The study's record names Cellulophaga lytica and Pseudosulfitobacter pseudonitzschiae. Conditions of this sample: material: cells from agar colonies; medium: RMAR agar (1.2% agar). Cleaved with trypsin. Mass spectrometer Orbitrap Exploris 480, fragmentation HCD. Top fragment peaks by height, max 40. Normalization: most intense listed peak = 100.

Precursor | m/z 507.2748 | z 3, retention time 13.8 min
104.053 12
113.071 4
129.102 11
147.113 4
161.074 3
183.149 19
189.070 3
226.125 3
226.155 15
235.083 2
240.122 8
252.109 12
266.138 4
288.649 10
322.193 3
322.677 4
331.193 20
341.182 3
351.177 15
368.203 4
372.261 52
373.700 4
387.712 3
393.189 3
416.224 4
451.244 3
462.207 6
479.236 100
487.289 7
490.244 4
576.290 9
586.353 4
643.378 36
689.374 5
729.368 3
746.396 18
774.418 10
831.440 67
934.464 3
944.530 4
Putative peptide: NHVQPIGMGVDPKK
Conf.: almost certain
Other candidates: none found
Formula: C66H110N20O19S
Calculated monoisotopic mass: 1518.7977 Da
Share of listed intensity explained: 87%
Backbone bonds with an ion: 11 of 13
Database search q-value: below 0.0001
Source protein: Pyruvate dehydrogenase E1 component subunit alpha (pdhA, F0REB7)
Order not fixed by the main ion series: N1-H2, P12-K13
Assignments: imm. M 104.053, y1-H2O 129.102, y1 147.113, int. GM-CO 161.074, int. GM 189.070, int. PK 226.155, b2-NH3 235.083, b4²⁺ 240.122, b2 252.109, b5²⁺ 288.649, y6²⁺ 322.193, int. DPK 341.182, b3 351.177, y3 372.261, b7²⁺ 373.700, y7²⁺ 387.712, y8²⁺ 416.224, a4 451.244, b4-NH3 462.207, b4 479.236, y4 487.289, b5 576.290, y5 586.353, y6 643.378, b6 689.374, b7-NH3 729.368, b7 746.396, y7 774.418, y8 831.440, b9 934.464, y9 944.530